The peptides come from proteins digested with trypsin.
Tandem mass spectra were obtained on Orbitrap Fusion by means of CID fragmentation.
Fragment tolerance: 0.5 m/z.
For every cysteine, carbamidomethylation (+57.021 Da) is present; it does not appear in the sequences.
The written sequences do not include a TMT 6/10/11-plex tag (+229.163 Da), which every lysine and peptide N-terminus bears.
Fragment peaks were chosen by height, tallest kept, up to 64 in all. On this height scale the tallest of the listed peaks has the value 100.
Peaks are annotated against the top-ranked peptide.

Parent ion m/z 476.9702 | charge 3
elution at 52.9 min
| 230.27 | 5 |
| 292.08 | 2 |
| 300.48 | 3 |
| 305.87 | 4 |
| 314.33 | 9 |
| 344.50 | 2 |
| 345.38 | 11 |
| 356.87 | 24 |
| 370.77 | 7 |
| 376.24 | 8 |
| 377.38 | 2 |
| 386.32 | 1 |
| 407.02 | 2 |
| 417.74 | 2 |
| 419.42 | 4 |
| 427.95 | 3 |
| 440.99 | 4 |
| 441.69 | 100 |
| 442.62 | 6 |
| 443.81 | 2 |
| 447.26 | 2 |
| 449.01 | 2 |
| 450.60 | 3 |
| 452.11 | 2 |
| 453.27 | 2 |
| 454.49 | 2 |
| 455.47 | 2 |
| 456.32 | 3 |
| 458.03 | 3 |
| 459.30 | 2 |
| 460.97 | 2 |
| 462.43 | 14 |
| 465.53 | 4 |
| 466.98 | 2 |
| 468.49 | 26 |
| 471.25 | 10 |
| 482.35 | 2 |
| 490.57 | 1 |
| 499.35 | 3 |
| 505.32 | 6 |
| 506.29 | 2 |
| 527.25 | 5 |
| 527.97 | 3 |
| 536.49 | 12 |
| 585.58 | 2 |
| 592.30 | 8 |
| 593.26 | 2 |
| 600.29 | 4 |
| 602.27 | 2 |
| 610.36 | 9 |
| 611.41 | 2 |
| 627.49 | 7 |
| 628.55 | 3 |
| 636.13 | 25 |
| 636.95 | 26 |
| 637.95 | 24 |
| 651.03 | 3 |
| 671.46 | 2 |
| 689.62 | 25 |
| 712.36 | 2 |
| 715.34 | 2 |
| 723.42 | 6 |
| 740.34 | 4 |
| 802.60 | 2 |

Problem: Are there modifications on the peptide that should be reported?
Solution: None.

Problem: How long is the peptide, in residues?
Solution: Residue count: 8.

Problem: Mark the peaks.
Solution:
| m/z | ion |
|---|---|
| 376.24 | y1 +K |
| 505.32 | y2 +E |
| 592.30 | y3 +S |
| 689.62 | y4 +P |
| 345.38 | y4(2+) |
| 499.35 | b2 +RI |
| 627.49 | b3 +Q |
| 314.33 | b3(2+) |
| 370.77 | b4(2+) +L |
| 419.42 | b5(2+) +P |
| 610.36 | b3-NH3 |
| 377.38 | y1+i |
| 506.29 | y2+i |
| 593.26 | y3+i |
| 611.41 | b3-NH3+i |
| 628.55 | b3+i |

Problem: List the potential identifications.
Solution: RIQLPSEK [0.99]

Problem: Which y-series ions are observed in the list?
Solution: y1, y2, y3 and y4.

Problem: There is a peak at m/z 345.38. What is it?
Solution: The ion observed at m/z 345.38 is y4(2+). It represents the last 4 residues (PSEK), charge 2+.

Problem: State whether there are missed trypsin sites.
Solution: 1 left uncut: after R1.

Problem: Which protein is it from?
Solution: Gamma-aminobutyric acid receptor-associated protein-like 2 (GABARAPL2, P60520), residues 67 to 74.